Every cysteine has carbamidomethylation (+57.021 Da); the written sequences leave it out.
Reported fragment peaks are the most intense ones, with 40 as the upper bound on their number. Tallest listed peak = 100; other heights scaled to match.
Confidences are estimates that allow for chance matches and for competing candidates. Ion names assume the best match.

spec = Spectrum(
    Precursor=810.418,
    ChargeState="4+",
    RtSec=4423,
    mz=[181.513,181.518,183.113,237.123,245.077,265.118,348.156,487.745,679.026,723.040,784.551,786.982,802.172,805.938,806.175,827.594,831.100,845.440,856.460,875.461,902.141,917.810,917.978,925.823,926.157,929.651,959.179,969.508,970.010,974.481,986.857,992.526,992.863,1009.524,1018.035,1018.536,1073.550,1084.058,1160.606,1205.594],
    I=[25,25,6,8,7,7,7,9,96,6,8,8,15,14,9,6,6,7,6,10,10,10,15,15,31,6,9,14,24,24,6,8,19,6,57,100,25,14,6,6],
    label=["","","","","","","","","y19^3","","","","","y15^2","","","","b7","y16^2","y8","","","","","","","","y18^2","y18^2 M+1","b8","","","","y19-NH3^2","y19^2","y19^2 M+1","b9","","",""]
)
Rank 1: QVLEFIDEVMPPETPLAFGLHPNAEIGFK
Match confidence: 90%
Modifications: none
Elemental formula: C151H228N34O43S
Theoretical neutral mass: 3237.6420 Da
Neutral mass: 3237.643 Da
Order not fixed by the main ion series: Q1-D7, P12-E13, P15-H21, P22-K29

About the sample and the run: Taxonomy: Chlamydomonas reinhardtii. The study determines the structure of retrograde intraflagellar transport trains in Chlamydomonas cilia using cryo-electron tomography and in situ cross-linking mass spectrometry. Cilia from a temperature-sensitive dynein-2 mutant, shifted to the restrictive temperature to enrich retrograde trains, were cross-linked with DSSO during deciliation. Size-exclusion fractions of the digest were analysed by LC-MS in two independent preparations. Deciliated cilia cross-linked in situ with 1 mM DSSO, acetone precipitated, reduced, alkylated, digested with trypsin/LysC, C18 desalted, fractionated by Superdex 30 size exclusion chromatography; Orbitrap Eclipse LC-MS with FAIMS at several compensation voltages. The digesting enzyme was trypsin. Run on Orbitrap Eclipse.